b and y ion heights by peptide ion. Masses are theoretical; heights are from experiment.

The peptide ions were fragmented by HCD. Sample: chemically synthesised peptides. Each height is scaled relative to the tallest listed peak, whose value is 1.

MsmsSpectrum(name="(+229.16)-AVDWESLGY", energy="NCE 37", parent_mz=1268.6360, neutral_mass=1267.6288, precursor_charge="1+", peakList=[(239.103,0.01,"y2"),(301.207,0.35,"b1"),(400.276,0.18,"b2"),(515.303,1.00,"b3"),(701.382,0.14,"b4"),(830.425,0.23,"b5"),(917.457,0.12,"b6"),(1030.541,0.01,"b7"),(1087.562,0.01,"b8")])

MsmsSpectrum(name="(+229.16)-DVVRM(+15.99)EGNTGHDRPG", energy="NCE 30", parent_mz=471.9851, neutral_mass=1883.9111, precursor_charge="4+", peakList=[(173.092,0.17,"y2"),(291.143,1.00,"y5++"),(319.654,0.27,"y6++"),(329.193,0.27,"y3"),(345.197,0.25,"b1"),(350.221,0.12,"b4++"),(370.178,0.18,"y7++"),(423.739,0.05,"b5++"),(427.199,0.04,"y8++"),(444.220,0.99,"y4"),(481.240,0.06,"b11+++"),(488.260,0.11,"b6++"),(514.248,0.10,"y14+++"),(516.771,0.19,"b7++"),(519.582,0.04,"b12+++"),(520.231,0.07,"y10++"),(543.334,0.08,"b3"),(571.616,0.04,"b13+++"),(573.792,0.59,"b8++"),(581.279,0.84,"y5"),(593.749,0.04,"y11++"),(624.316,0.11,"b9++"),(638.300,0.43,"y6"),(652.827,0.59,"b10++"),(721.334,0.02,"y13++"),(739.348,0.08,"y7"),(770.868,0.01,"y14++"),(778.870,0.01,"b12++"),(853.391,0.02,"y8")])

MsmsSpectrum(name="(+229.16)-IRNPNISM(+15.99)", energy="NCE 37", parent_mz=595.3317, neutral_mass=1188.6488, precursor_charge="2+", peakList=[(166.053,0.30,"y1"),(253.085,0.44,"y2"),(343.254,0.07,"b1"),(355.729,0.07,"b4++"),(366.169,0.03,"y3"),(412.751,1.00,"b5++"),(469.293,0.58,"b6++"),(512.809,0.73,"b7++"),(577.265,0.06,"y5"),(613.398,0.16,"b3"),(710.451,0.02,"b4"),(824.494,0.26,"b5"),(937.578,0.07,"b6"),(1024.610,0.05,"b7")])

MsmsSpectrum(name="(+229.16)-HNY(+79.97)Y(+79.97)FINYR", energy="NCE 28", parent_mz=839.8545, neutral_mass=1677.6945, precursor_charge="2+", peakList=[(175.119,0.80,"y1"),(338.182,0.98,"y2"),(367.229,0.96,"b1"),(452.225,1.00,"y3"),(481.272,0.33,"b2"),(484.169,0.15,"b4++"),(557.704,0.23,"b5++"),(565.309,0.21,"y4"),(671.267,0.17,"b7++"),(712.378,0.12,"y5"),(724.302,0.13,"b3"),(752.799,0.09,"b8++"),(955.407,0.08,"y6"),(967.331,0.13,"b4"),(1114.400,0.25,"b5"),(1198.437,0.13,"y7"),(1227.484,0.51,"b6"),(1312.480,0.46,"y8"),(1341.527,0.39,"b7"),(1504.590,0.25,"b8")])

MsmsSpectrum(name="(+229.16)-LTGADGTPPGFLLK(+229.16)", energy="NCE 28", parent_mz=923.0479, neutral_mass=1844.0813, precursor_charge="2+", peakList=[(343.254,0.29,"b1"),(376.276,0.34,"y1"),(444.302,0.13,"b2"),(489.360,0.14,"y2"),(500.823,0.14,"y7++"),(501.323,0.10,"b3"),(572.361,0.12,"b4"),(602.444,0.08,"y3"),(687.387,0.87,"b5"),(744.409,0.10,"b6"),(749.512,0.03,"y4"),(751.924,0.02,"y13++"),(806.534,0.04,"y5"),(845.457,0.94,"b7"),(903.586,0.11,"y6"),(942.509,0.02,"b8"),(1000.639,1.00,"y7"),(1101.687,0.04,"y8"),(1158.708,0.56,"y9"),(1243.652,0.04,"b11"),(1273.735,0.08,"y10"),(1344.772,0.03,"y11"),(1356.736,0.06,"b12"),(1401.794,0.07,"y12"),(1469.820,0.08,"b13"),(1502.842,0.09,"y13")])

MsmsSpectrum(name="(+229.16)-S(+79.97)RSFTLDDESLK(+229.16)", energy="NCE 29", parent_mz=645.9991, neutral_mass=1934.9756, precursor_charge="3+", peakList=[(277.138,0.05,"b2++"),(320.654,0.05,"b3++"),(376.276,1.00,"y1"),(394.189,0.14,"b4++"),(397.169,0.04,"b1"),(444.713,0.08,"b5++"),(489.360,0.63,"y2"),(501.255,0.18,"b6++"),(558.768,0.81,"b7++"),(576.392,0.82,"y3"),(616.281,0.68,"b8++"),(680.803,0.39,"b9++"),(705.434,0.69,"y4"),(724.319,0.08,"b10++"),(820.461,0.54,"y5"),(935.488,0.29,"y6"),(1048.572,0.08,"y7"),(1149.620,0.07,"y8")])

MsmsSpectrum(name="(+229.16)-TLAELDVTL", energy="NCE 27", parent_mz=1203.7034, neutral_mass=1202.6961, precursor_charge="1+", peakList=[(331.218,0.07,"b1"),(444.302,0.15,"b2"),(515.339,0.20,"b3"),(644.382,0.34,"b4"),(757.466,0.36,"b5"),(872.493,1.00,"b6"),(873.493,0.02,"y8"),(971.561,0.85,"b7"),(1072.609,0.47,"b8")])

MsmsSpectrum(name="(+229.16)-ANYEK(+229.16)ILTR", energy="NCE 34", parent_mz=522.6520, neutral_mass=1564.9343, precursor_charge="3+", peakList=[(175.119,0.93,"y1"),(276.167,0.07,"y2"),(301.207,0.14,"b1"),(389.251,0.05,"y3"),(415.250,0.15,"b2"),(430.300,0.36,"y5++"),(532.811,1.00,"b5++"),(576.353,0.13,"y7++"),(578.314,0.12,"b3"),(589.353,0.75,"b6++"),(633.374,0.25,"y8++"),(645.895,0.73,"b7++"),(696.419,0.86,"b8++")])

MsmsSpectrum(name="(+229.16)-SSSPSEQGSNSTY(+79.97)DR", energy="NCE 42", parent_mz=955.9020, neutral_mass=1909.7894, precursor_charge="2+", peakList=[(175.119,1.00,"y1"),(290.146,0.11,"y2"),(317.202,0.44,"b1"),(404.234,0.55,"b2"),(491.266,0.56,"b3"),(533.176,0.08,"y3"),(634.223,0.08,"y4"),(675.351,0.13,"b5"),(721.255,0.16,"y5"),(804.394,0.30,"b6"),(932.452,0.20,"b7"),(979.352,0.10,"y8"),(989.474,0.08,"b8"),(1076.506,0.07,"b9"),(1420.538,0.10,"y12")])

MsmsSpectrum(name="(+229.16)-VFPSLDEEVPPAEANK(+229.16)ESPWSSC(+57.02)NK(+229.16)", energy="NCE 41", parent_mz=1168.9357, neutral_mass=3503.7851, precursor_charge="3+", peakList=[(329.239,1.00,"b1"),(376.276,0.17,"y1"),(476.307,0.81,"b2"),(490.319,0.12,"y2"),(573.360,0.04,"b3"),(650.349,0.15,"y3"),(660.392,0.23,"b4"),(737.381,0.23,"y4"),(773.476,0.10,"b5"),(824.413,0.32,"y5"),(840.943,0.04,"y10++"),(888.503,0.46,"b6"),(897.964,0.04,"y11++"),(933.483,0.05,"y12++"),(1010.493,0.08,"y6"),(1017.545,0.32,"b7"),(1033.522,0.03,"y14++"),(1082.049,0.09,"y15++"),(1091.593,0.02,"b16++"),(1107.545,0.47,"y7"),(1130.575,0.30,"y16++"),(1146.588,0.63,"b8"),(1194.578,0.25,"y8"),(1245.656,0.20,"b9"),(1323.620,0.09,"y9"),(1680.878,0.04,"y10"),(1865.958,0.02,"y12")])

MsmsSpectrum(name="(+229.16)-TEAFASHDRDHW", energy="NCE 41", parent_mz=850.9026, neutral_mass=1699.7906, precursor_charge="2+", peakList=[(331.218,0.46,"b1"),(342.156,0.38,"y2"),(457.183,0.11,"y3"),(460.260,1.00,"b2"),(487.251,0.04,"b7++"),(531.298,0.72,"b3"),(544.764,0.15,"b8++"),(613.284,0.77,"y4"),(622.815,0.18,"b9++"),(678.366,0.64,"b4"),(680.328,0.48,"b10++"),(748.858,0.10,"b11++"),(749.403,0.57,"b5"),(836.435,0.40,"b6"),(865.370,0.09,"y6"),(952.402,0.11,"y7"),(1023.439,0.09,"y8"),(1088.521,0.20,"b8"),(1170.508,0.05,"y9"),(1241.545,0.10,"y10")])